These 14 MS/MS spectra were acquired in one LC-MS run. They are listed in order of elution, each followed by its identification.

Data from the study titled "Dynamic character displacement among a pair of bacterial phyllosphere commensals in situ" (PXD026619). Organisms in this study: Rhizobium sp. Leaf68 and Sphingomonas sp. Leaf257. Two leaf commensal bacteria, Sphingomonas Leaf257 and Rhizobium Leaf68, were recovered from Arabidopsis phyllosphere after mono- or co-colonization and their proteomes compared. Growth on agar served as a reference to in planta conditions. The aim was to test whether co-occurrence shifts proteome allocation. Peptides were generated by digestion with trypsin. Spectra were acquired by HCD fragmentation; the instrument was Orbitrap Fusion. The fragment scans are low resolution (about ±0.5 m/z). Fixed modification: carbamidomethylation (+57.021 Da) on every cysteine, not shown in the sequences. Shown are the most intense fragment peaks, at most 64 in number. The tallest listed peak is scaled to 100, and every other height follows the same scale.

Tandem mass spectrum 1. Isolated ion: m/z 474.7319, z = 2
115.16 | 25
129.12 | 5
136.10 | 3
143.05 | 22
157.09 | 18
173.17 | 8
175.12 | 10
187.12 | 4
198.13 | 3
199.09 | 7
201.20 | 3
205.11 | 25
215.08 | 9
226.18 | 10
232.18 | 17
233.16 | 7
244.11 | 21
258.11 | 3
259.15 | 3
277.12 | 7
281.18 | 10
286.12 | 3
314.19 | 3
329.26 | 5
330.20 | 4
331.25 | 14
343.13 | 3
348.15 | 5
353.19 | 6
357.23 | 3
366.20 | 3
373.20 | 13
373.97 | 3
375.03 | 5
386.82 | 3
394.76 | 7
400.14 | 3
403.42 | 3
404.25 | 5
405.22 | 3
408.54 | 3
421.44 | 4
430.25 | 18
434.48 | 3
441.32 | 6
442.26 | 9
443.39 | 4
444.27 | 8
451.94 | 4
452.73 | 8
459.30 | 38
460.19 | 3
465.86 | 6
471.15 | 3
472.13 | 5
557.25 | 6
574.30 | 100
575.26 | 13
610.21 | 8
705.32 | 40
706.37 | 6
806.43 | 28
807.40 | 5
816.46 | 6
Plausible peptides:
#1 AATMDQVGR (0.99)
Error: -0.2 ppm; Bonds covered: 7 of 8; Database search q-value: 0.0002; Order not shown by the fragments: none
Ions assigned:
- y5, 574.30
- y6, 705.32
- y4, 459.30
- y7, 806.43
- a2, 115.16
- b2, 143.05
- b3, 244.11
- y8-H2O^2, 430.25
- y1-H2O, 157.09
- y2, 232.18
- y3, 331.25
- y5+i, 575.26
- y1, 175.12
- b3-H2O, 226.18
- y2-NH3, 215.08
- y4-NH3, 442.26
- y6^2, 353.19
- y6+i, 706.37
- y5-NH3, 557.25
- b5-H2O, 472.13
- y7+i, 807.40
- y4+i, 460.19
- b4-H2O, 357.23
- y3-NH3, 314.19

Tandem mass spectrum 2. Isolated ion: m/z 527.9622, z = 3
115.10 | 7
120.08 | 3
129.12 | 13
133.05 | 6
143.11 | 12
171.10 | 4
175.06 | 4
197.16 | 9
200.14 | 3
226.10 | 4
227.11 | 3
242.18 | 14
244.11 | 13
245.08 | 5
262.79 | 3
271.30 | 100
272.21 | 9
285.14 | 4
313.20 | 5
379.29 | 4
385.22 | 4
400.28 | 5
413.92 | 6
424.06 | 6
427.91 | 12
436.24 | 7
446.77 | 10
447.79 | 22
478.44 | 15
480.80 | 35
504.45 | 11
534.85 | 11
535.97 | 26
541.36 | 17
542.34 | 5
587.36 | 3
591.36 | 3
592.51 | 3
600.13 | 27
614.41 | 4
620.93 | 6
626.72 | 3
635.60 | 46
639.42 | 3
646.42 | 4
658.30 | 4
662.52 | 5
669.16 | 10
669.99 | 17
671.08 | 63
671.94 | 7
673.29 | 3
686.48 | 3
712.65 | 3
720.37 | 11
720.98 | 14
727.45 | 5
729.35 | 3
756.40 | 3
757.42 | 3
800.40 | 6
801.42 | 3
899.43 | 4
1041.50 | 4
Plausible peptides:
#1 AAVAAKDEVADIRPR (0.99)
Error: +0.8 ppm; Bonds covered: 12 of 14; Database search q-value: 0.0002; Order not shown by the fragments: A10-D11, I12-R13
Ions assigned:
- y4^2, 271.30
- y12^2, 671.08
- y11^2, 635.60
- y13^3, 480.80
- y10^2, 600.13
- y9^2, 535.97
- y12^3, 447.79
- y4, 541.36
- y8^2, 478.44
- b3, 242.18
- b2, 143.11
- y14^3, 504.45
- y13^2, 720.37
- y2, 272.21
- a2, 115.10
- y7^2, 413.92
- b4, 313.20
- y6, 727.45
- y4+i, 542.34
- y1, 175.06
- b11, 1041.50
- b8, 756.40
- y5-NH3, 639.42

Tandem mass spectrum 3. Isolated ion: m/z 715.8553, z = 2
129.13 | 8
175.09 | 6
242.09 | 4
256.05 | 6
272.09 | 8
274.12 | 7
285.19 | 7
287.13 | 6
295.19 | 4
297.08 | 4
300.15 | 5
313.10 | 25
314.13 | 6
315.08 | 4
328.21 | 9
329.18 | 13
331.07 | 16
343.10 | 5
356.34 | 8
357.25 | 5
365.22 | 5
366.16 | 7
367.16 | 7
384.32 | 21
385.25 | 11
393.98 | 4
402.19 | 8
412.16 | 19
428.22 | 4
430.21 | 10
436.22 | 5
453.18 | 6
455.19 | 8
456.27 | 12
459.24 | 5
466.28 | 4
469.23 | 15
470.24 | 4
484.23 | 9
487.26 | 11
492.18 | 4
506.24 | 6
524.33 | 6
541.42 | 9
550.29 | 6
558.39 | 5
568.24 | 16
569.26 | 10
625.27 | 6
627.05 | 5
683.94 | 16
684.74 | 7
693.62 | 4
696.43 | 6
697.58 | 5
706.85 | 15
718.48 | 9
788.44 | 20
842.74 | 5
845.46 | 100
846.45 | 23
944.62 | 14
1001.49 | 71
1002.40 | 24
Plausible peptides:
#1 DGTGVGVGAPQYGPR (0.99)
Error: +0.7 ppm; Bonds covered: 10 of 14; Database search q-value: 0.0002; Order not shown by the fragments: D1-T3, A9-Q11
Ions assigned:
- y8, 845.46
- y10, 1001.49
- b4-H2O, 313.10
- y10+i, 1002.40
- y8+i, 846.45
- y7, 788.44
- b5-H2O, 412.16
- b4, 331.07
- b7-H2O, 568.24
- p-H2O^2, 706.85
- b6-H2O, 469.23
- y9, 944.62
- y3, 329.18
- b6, 487.26
- b5, 430.21
- a5, 402.19
- y2, 272.09
- b3, 274.12
- b3-H2O, 256.05
- y1, 175.09
- b9-H2O, 696.43
- b8-H2O, 625.27
- a6, 459.24
- a7, 558.39
- y4, 492.18

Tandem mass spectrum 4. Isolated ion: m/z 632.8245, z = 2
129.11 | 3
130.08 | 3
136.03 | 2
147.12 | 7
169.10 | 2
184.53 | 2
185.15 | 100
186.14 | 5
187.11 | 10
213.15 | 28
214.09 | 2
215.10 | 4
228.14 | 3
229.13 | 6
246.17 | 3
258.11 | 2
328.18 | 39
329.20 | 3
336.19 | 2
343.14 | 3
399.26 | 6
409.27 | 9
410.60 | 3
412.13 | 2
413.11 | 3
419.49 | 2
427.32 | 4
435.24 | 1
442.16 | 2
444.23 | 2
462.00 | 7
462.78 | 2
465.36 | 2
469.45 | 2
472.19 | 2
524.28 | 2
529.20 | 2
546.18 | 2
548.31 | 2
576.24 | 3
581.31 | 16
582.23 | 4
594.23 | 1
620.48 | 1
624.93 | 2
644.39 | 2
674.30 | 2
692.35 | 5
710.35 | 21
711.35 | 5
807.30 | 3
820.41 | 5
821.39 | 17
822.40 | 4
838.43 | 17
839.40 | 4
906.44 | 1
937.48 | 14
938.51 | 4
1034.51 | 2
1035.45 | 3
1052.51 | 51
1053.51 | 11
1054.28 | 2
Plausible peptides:
#1 VIDVQEGDYVK (0.99)
Error: -0.2 ppm; Bonds covered: 8 of 10; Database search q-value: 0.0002; Order not shown by the fragments: V1-I2, D8-Y9
Ions assigned:
- a2, 185.15
- y9, 1052.51
- b3, 328.18
- b2, 213.15
- y6, 710.35
- y7-NH3, 821.39
- y7, 838.43
- y5, 581.31
- y8, 937.48
- y9+i, 1053.51
- y3 or b4-H2O, 409.27
- y1, 147.12
- y2-NH3, 229.13
- a4, 399.26
- y6+i, 711.35
- y7-H2O, 820.41
- y6-H2O, 692.35
- b4, 427.32
- y5+i, 582.23
- y7-NH3+i, 822.40
- y8+i, 938.51
- y2, 246.17
- y1-H2O, 129.11
- y9-NH3, 1035.45
- y2-H2O, 228.14
- Y immonium, 136.03
- y4, 524.28

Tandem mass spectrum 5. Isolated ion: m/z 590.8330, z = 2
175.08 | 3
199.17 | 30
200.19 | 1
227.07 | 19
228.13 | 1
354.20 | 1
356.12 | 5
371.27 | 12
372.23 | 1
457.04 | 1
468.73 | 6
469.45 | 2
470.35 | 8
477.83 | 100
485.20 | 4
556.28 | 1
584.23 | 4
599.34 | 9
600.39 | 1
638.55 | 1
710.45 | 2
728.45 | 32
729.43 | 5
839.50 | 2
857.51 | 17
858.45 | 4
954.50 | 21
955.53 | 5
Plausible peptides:
#1 LIPEEEVPVR (0.99)
Error: +1.3 ppm; Bonds covered: 7 of 9; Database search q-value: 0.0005; Order not shown by the fragments: P8-V9
Ions assigned:
- y8^2, 477.83
- y6, 728.45
- a2, 199.17
- y8, 954.50
- b2, 227.07
- y7, 857.51
- y3, 371.27
- y5, 599.34
- y4, 470.35
- y8-H2O^2, 468.73
- y6+i, 729.43
- y8+i, 955.53
- y7+i, 858.45
- y1, 175.08
- y6-H2O, 710.45
- y5+i, 600.39
- y3+i, 372.23

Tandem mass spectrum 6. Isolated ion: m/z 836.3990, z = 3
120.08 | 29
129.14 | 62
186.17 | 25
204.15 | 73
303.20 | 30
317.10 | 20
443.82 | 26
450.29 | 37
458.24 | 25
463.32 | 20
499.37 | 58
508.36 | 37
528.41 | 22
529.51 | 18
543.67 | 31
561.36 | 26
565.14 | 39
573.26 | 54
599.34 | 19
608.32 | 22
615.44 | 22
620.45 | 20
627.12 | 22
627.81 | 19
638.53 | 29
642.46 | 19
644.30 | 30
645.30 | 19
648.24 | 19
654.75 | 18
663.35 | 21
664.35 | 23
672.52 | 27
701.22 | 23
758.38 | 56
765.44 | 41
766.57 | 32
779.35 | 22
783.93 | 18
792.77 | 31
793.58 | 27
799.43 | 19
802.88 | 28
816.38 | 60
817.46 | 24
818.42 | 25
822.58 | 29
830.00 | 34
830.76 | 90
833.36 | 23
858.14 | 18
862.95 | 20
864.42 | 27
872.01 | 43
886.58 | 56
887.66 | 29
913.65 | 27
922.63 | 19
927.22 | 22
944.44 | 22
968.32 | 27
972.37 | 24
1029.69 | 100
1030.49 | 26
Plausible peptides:
#1 RWDDAGDKAAEQGDQVTVDFVGK (0.99)
Error: +1.1 ppm; Bonds covered: 16 of 22; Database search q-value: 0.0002; Order not shown by the fragments: R1-D3, G6-D7, G13-D14, V18-D19, G22-K23
Ions assigned:
- b19^2, 1029.69
- p-H2O^3, 830.76
- y2, 204.15
- a1 or y1-H2O, 129.14
- b7, 816.38
- b14^2, 758.38
- b4, 573.26
- b16^2, 872.01
- y7, 765.44
- b9^2, 508.36
- y4, 450.29
- b10^2, 543.67
- y3, 303.20
- b5, 644.30
- F immonium, 120.08
- b15^2, 822.58
- y19^2, 968.32
- b17-H2O^2, 913.65
- y8, 864.42
- b12^2, 672.52
- b3, 458.24
- y2-H2O, 186.17
- b7+i, 817.46
- b6 or b13^2, 701.22
- y6, 664.35
- b8, 944.44
- b11^2, 608.32
- b12-H2O^2, 663.35
- b16-H2O^2, 862.95
- b11-H2O^2, 599.34
- b17^2, 922.63

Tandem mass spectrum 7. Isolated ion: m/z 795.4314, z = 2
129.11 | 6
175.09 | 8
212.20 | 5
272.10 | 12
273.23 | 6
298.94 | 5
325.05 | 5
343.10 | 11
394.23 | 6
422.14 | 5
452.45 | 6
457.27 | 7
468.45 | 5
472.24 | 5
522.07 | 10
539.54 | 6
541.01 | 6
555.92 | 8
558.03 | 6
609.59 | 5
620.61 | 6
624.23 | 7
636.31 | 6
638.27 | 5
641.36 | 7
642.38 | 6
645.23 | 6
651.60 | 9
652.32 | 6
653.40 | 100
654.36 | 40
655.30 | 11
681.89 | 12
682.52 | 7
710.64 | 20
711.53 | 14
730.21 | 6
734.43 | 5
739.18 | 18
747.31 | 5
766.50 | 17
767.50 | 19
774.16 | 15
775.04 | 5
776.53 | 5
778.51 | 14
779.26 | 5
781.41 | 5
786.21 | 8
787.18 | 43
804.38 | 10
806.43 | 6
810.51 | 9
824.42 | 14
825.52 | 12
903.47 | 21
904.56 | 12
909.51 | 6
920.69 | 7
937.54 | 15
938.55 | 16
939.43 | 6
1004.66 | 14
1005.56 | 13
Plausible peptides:
#1 LGGPNFTHIPVNAPR (0.99)
Error: +0.5 ppm; Bonds covered: 11 of 14; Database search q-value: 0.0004; Order not shown by the fragments: P4-F6, P10-V11
Ions assigned:
- y6, 653.40
- y6+i, 654.36
- y8, 903.47
- y13^2, 710.64
- y14^2, 739.18
- y7, 766.50
- b9, 937.54
- y9, 1004.66
- b8, 824.42
- y2, 272.10
- y12^2, 681.89
- y8+i, 904.56
- y3, 343.10
- y1, 175.09
- y4, 457.27
- y6-NH3, 636.31
- b8-H2O, 806.43
- a9, 909.51
- y8^2, 452.45
- b5-NH3, 422.14

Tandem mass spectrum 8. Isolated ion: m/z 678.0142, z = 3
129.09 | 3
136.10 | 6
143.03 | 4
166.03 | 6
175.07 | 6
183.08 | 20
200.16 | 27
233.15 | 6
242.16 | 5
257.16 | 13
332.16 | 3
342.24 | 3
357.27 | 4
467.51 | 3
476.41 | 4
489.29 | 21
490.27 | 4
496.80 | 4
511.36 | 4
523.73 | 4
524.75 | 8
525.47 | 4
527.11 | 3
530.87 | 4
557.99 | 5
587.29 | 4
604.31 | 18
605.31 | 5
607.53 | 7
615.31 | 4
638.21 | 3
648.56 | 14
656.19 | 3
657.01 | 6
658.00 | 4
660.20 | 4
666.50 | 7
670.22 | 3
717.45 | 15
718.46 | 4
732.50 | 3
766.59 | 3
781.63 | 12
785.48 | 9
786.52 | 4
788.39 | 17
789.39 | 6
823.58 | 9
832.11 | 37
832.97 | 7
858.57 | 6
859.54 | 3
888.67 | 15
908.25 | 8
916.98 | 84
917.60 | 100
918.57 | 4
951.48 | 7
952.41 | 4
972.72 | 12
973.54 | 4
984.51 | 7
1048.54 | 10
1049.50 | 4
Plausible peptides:
#1 AQGLTVREEPYAIDQWR (0.99)
Error: +1.7 ppm; Bonds covered: 11 of 16; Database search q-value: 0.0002; Order not shown by the fragments: A1-Q2, V6-E9, Q15-W16
Ions assigned:
- y15^2, 916.98
- y13^2, 832.11
- b2, 200.16
- y3, 489.29
- b2-NH3, 183.08
- y4, 604.31
- y6, 788.39
- y5, 717.45
- y14^2, 888.67
- b3, 257.16
- y12^2, 781.63
- y8, 1048.54
- y8^2, 524.75
- y7, 951.48
- b9, 984.51
- y1, 175.07
- Y immonium, 136.10
- y6+i, 789.39
- y4+i, 605.31
- y3+i, 490.27
- y5+i, 718.46
- y8+i, 1049.50
- y7+i, 952.41
- a4, 342.24

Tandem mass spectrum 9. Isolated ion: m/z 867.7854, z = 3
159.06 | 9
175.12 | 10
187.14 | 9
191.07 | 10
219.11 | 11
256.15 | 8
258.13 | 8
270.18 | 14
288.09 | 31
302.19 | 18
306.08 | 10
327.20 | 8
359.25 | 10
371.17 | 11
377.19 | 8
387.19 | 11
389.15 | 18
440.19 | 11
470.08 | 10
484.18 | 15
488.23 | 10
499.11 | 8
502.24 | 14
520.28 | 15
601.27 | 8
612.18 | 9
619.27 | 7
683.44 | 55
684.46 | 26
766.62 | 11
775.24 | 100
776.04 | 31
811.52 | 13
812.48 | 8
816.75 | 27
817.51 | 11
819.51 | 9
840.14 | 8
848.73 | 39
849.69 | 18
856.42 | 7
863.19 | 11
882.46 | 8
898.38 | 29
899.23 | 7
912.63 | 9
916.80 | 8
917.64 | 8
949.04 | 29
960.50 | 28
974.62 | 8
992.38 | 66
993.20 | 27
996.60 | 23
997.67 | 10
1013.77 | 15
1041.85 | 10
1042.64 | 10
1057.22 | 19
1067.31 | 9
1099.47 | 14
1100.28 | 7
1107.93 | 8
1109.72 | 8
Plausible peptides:
#1 MSSVDVSTVM(+15.99)PNDLINAKPAVAAVR (0.99)
Error: +1.6 ppm; Bonds covered: 15 of 24; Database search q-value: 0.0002; Order not shown by the fragments: M1-S2, S7-T8, P11-D13, P19-V24
Ions assigned:
- y15^2, 775.24
- y19^2, 992.38
- y7, 683.44
- y16^2, 848.73
- b3-H2O, 288.09
- y17^2, 898.38
- y7+i, 684.46
- y10, 996.60
- b5, 520.28
- y21^2, 1099.47
- b5-H2O, 502.24
- y8, 811.52
- b2, 219.11
- b4-H2O, 387.19
- y20^2, 1041.85
- y1, 175.12
- a2, 191.07
- y10+i, 997.67
- b3, 306.08
- y12^2, 612.18
- y8+i, 812.48
- b6-H2O, 601.27
- y3-H2O, 327.20
- y11, 1109.72
- a4, 377.19
- y2-H2O, 256.15
- y9, 882.46
- b6, 619.27

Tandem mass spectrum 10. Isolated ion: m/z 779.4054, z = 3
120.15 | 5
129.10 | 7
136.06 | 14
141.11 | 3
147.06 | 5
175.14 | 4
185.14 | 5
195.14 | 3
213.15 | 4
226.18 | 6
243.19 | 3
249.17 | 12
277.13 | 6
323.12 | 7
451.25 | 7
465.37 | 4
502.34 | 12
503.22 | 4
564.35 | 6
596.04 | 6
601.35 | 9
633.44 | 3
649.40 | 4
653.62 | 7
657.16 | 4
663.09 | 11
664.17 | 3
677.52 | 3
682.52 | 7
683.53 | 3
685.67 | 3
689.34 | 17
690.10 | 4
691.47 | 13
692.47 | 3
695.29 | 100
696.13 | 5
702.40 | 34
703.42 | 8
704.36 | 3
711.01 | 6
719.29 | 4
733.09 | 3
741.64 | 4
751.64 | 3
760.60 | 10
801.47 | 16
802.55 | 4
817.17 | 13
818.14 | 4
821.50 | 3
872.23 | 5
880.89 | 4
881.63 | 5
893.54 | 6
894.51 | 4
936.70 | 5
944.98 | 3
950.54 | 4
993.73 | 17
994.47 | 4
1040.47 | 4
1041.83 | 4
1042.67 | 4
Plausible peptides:
#1 (-17.03)-QAAPPQQIVDDFNKVTVAQQR (0.99)
Error: +1.0 ppm; Bonds covered: 10 of 20; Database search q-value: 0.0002; Order not shown by the fragments: Q1-P4, P5-Q7, F12-K14, A18-Q20
Ions assigned:
- y18^3 or b13-H2O^2, 695.29
- y6, 702.40
- y17^2, 993.73
- y18-H2O^3 or y18-NH3^3, 689.34
- y7, 801.47
- y14^2, 817.17
- y4, 502.34
- y17^3, 663.09
- y13^2, 760.60
- y5, 601.35
- y6+i, 703.42
- y10^2, 596.04
- y12^2, 711.01
- a3, 226.18
- F immonium, 120.15
- y7+i, 802.55
- y4+i, 503.22
- y1, 175.14

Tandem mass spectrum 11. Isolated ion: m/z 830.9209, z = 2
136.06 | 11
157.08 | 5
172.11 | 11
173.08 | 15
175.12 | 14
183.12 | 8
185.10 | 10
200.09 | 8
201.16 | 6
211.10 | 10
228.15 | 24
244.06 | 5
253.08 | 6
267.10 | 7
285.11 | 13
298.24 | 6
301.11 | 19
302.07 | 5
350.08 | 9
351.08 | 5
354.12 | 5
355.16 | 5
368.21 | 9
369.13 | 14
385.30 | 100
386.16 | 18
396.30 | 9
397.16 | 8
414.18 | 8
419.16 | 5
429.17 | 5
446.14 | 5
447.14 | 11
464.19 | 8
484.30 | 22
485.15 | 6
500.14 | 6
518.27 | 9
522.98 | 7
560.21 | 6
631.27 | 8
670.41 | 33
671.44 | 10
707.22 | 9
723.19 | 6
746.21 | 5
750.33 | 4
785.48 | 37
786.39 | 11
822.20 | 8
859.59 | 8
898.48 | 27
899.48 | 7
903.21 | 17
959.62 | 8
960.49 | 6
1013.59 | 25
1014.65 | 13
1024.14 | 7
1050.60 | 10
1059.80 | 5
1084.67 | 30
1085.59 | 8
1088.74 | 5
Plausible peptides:
#1 INGEYADIDWVPIR (0.99)
Error: +0.9 ppm; Bonds covered: 11 of 13; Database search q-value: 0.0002; Order not shown by the fragments: I1-N2, P12-I13
Ions assigned:
- y3, 385.30
- y6, 785.48
- y5, 670.41
- y9, 1084.67
- y7, 898.48
- y8, 1013.59
- b2, 228.15
- y4, 484.30
- y3+i, 386.16
- y1, 175.12
- b3, 285.11
- y8+i, 1014.65
- y6+i, 786.39
- Y immonium, 136.06
- b2-NH3, 211.10
- y5+i, 671.44
- b4-H2O, 396.30
- y3-NH3, 368.21
- b4, 414.18
- y9+i, 1085.59
- a2, 200.09
- p-H2O^2, 822.20
- b6-NH3, 631.27
- y7+i, 899.48
- b3-H2O, 267.10
- y4+i, 485.15
- b5-NH3, 560.21
- b7-NH3, 746.21
- y1-H2O, 157.08

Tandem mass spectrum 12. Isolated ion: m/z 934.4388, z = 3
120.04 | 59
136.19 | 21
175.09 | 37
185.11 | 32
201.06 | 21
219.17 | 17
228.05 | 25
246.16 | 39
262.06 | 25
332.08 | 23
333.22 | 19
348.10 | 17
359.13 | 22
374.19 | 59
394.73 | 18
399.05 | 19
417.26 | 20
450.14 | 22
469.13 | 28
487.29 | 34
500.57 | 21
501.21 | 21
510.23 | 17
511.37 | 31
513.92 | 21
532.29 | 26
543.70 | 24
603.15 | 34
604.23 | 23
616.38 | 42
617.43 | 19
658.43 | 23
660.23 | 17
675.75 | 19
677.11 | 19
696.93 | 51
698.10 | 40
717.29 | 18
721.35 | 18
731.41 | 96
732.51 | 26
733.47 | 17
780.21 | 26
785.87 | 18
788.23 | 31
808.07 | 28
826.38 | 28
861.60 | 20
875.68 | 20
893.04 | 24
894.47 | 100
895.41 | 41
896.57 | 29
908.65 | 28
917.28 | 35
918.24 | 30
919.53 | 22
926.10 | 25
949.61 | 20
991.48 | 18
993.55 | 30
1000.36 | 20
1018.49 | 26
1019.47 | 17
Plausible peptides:
#1 LAM(+15.99)AEAGGAETINFAETDVYDELQAR (0.99)
Error: +3.0 ppm; Bonds covered: 18 of 25; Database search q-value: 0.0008; Order not shown by the fragments: L1-A2, A4-E5, I12-F14, A15-D18
Ions assigned:
- y7, 894.47
- y6, 731.41
- y3, 374.19
- F immonium, 120.04
- b14^2, 696.93
- y5, 616.38
- y7+i, 895.41
- y2, 246.16
- y1, 175.09
- b10, 917.28
- y4, 487.29
- b6, 603.15
- b2, 185.11
- b9, 788.23
- y8, 993.55
- b11, 1018.49
- b5, 532.29
- y2-H2O, 228.05
- b3, 332.08
- Y immonium, 136.19
- b11-H2O, 1000.36
- y5+i, 617.43
- b8, 717.29
- b7, 660.23
- b11+i, 1019.47

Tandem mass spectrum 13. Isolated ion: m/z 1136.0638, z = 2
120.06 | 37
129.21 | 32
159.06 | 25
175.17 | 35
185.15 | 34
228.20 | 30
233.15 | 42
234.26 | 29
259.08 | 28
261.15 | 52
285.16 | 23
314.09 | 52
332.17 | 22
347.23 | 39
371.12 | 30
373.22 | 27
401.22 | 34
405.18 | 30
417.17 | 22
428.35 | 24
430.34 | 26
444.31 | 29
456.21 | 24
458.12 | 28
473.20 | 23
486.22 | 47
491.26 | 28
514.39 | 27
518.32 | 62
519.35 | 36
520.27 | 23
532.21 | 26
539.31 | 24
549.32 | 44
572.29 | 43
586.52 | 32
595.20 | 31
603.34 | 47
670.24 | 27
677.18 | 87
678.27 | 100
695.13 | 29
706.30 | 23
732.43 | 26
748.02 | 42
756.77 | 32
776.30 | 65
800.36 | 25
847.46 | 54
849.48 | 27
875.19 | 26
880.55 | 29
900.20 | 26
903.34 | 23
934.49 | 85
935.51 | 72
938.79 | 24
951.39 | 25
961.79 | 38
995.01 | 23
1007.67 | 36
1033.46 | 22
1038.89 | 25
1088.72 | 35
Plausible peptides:
#1 FIAGELTTEEFVSAVGASDTAR (0.99)
Error: +2.8 ppm; Bonds covered: 11 of 21; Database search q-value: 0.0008; Order not shown by the fragments: F1-I2, G4-E5, L6-T7, T8-F11, V15-A17, S18-D19, T20-A21
Ions assigned:
- y10, 934.49
- y8, 776.30
- b5, 518.32
- y9, 847.46
- b2, 261.15
- a6 or y6-NH3, 603.34
- y5, 549.32
- a2, 233.15
- y3, 347.23
- y1, 175.17
- y2-H2O, 228.20
- y4-H2O, 444.31
- y5-NH3, 532.21
- b7, 732.43
- b3, 332.17
- y11, 1033.46

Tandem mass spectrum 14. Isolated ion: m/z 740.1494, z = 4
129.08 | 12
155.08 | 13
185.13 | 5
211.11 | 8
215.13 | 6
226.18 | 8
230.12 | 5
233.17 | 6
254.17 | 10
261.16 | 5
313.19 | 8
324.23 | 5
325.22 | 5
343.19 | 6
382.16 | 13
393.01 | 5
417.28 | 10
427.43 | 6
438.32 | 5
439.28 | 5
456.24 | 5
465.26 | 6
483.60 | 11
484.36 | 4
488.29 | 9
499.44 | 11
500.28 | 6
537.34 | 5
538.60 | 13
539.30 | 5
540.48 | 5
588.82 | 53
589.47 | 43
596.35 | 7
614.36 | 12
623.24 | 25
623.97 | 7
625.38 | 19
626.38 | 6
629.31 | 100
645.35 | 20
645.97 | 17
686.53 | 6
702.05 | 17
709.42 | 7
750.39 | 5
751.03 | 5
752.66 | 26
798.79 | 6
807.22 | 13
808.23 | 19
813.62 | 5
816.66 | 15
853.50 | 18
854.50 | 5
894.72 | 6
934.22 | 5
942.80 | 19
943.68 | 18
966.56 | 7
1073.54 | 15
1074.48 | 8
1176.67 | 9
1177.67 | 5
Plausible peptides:
#1 AKPYPGSPSGMPGVQTLLPLLLDHAANGR (0.99)
Error: +3.1 ppm; Bonds covered: 13 of 28; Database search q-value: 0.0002; Order not shown by the fragments: A1-G6, S7-M11, G13-V14, P19-L20, L22-D23, A26-R29
Ions assigned:
- y18^3, 629.31
- y11^2, 588.82
- y14^2, 752.66
- y12^2, 645.35
- y6, 625.38
- y8, 853.50
- y13^2, 702.05
- y15^2, 816.66
- b11, 1073.54
- b6, 614.36
- y4, 417.28
- y5, 488.29
- y11, 1176.67
- y6^2, 313.19
- b11+i, 1074.48
- b6-H2O, 596.35
- y9, 966.56
- y17^2, 894.72
- y6+i, 626.38
- y8^2, 427.43
- y2-NH3, 215.13
- y18-H2O^2, 934.22
- y11+i, 1177.67
- y8+i, 854.50
- b11^2, 537.34
- b5-H2O, 539.30